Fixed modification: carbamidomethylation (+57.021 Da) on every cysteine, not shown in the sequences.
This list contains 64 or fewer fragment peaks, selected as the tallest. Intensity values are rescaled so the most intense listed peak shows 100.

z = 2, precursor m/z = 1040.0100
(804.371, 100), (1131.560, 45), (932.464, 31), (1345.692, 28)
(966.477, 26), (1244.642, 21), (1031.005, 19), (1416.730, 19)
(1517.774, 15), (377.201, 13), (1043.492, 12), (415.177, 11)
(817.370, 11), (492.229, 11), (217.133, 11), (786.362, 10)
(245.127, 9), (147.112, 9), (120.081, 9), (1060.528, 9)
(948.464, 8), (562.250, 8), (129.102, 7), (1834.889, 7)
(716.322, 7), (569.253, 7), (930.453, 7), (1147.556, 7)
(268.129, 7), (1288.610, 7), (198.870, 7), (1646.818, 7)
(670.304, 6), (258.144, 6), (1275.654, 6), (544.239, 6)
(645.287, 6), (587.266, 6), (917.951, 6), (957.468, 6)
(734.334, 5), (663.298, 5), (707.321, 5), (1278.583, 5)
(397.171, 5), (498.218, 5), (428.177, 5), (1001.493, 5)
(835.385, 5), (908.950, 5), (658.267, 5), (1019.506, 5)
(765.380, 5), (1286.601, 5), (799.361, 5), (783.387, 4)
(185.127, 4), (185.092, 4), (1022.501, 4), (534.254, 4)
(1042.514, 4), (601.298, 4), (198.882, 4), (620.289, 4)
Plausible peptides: {"FPSTETATLAQKPSQDTEK": "secure, 99%"}
Mods: none
Elemental formula: C89H143N23O34
Calculated mass: 2078.0168 Da
Precursor error: -5.4 ppm
Intensity explained: 86%
Bond coverage: 16 of 18
Species: Homo sapiens
Stretches of unproven order: S3-T4, T17-E18
Ion assignments: immonium F = 120.081, y1-H2O = 129.102, y1 = 147.112, int(PS) = 185.092, int(LA) = 185.127, a2 = 217.133, b2 = 245.127, y2-H2O = 258.144, y3 = 377.201, int(PSQD) = 428.177, y4 = 492.229, a5 = 534.254, b5-H2O = 544.239, b5 = 562.250, int(PSTETA) = 587.266, y5 = 620.289, b6-H2O = 645.287, int(PSQDTE) = 658.267, b6 = 663.298, y6 = 707.321, b7-H2O = 716.322, b7 = 734.334, y7-H2O = 786.362, y7 = 804.371, b8-H2O = 817.370, b8 = 835.385, y17-H2O++ = 908.950, y17++ = 917.951, b9-H2O = 930.453, y8 = 932.464, b9 = 948.464, y18-H2O++ = 957.468, y18++ = 966.477, b10-H2O = 1001.493, b10 = 1019.506, precursor-H2O++ = 1031.005, y9-H2O = 1042.514, y9-NH3 = 1043.492, y9 = 1060.528, y10 = 1131.560, b11 = 1147.556, y11 = 1244.642, b12 = 1275.654, y12 = 1345.692, y13 = 1416.730, y14 = 1517.774, y15 = 1646.818, y17 = 1834.889

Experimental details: Origin (species): Homo sapiens. Conditions of this sample: strain: HEK293; material: cells; extract: total proteome; method: SILAC labelling; fraction: 05. Peptides were generated by digestion with trypsin. How were the ions fragmented? By HCD.